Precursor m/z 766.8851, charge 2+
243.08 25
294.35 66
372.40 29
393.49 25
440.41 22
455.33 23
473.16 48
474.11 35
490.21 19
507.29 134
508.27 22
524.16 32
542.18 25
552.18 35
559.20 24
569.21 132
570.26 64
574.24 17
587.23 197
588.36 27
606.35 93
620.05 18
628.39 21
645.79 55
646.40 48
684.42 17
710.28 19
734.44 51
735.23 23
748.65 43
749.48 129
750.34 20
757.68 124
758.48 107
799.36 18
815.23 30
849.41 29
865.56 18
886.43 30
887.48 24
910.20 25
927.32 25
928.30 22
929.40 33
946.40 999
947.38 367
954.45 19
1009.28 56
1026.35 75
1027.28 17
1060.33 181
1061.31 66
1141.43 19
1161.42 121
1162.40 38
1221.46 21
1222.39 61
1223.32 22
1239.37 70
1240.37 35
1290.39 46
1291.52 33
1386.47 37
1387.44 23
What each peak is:
y4: 507.29
y5: 606.35
y6: 734.44
y7: 849.41
y8: 946.40
y9: 1060.33
y10: 1161.42
y11++: 645.79
b2: 243.08
b4: 473.16
b5: 587.23
b7: 799.36
b8: 927.32
b9: 1026.35
b11: 1239.37
b12: 1386.47
y4-NH3: 490.21
y8-NH3: 929.40
b4-H2O: 455.33
b5-H2O: 569.21
b8-NH3: 910.20
b9-NH3: 1009.28
b11-H2O: 1221.46
b11-NH3: 1222.39
a5: 559.20
precursor-H2O++: 757.68
y4 iso1: 508.27
y8 iso1: 947.38
b9 iso1: 1027.28
y9 iso1: 1061.31
y10 iso1: 1162.40
b11-NH3 iso1: 1223.32
b11 iso1: 1240.37
b12 iso1: 1387.44
Suggested sequence: LEETNPDQVNVFK
Confidence in the match: 0.99
Calculated monoisotopic mass: 1531.7518 Da | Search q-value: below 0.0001 | Protein: Translationally-controlled tumor protein homolog (BEMITA_LOCUS11812, A0A9P0F8A6)

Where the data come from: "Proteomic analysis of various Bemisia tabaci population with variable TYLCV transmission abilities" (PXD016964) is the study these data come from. Species sampled: Bemisia tabaci. The sample: material: whole adult insects; medium: cotton seedlings. Digestion protease: trypsin. Spectrometer: LTQ Orbitrap Velos. MS2 resolution: low (0.5 m/z tolerance).